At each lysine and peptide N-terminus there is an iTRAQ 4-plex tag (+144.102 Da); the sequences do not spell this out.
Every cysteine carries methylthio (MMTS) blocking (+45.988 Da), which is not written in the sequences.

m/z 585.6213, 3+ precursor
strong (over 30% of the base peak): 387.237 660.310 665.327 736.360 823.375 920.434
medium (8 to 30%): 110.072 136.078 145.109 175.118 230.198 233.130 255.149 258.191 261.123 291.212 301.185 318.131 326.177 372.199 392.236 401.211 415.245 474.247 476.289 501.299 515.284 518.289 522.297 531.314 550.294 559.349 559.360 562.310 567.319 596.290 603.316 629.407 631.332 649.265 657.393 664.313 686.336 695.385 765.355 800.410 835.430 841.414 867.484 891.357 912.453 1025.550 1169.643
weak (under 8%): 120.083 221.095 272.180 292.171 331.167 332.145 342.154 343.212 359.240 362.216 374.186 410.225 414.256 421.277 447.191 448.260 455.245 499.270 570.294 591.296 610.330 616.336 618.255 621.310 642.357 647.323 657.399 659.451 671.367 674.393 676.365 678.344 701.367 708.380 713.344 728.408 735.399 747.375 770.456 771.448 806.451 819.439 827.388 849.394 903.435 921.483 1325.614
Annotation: y1 = 175.12, y3 = 343.21, y4 = 474.25, y6 = 660.31, y7 = 823.38, y8 = 920.43, b1 = 258.19, b2 = 387.24, b3 = 550.29, b4 = 665.33, b5 = 736.36, b6 = 835.43, y2-NH3 = 255.15, y3-NH3 = 326.18, b4-H2O = 647.32, a1 = 230.20, a2 = 359.24, a3 = 522.30, internal PYGEMA = 649.27, immonium Y = 136.08, whole tag = 145.11
Interpretation: LEYDAVPYGEMAPR
Est. probability: 0.99
Runners-up: none found
Modifications: only the fixed ones
Chemical formula: C76[13C]3H119N18[15N]O24S
Error: -2.6 ppm
Bonds covered: 11 of 13
Protein's organism: Acidithiobacillus ferrooxidans
Measured neutral mass: 1753.842 Da
Stretches of unproven order: G9-E10, A12-P13

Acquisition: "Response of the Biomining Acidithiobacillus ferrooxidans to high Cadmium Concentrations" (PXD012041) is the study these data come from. organism=Acidithiobacillus ferrooxidans ATCC 53993. The sample: strain: ATCC 53993; material: cells; itraq mix: control (114), adapted to 100 mM CdSO4 (115), 60 min shock in 75 mM CdSO4 (116). The enzyme used for digestion was trypsin. MS instrument: TripleTOF 5600.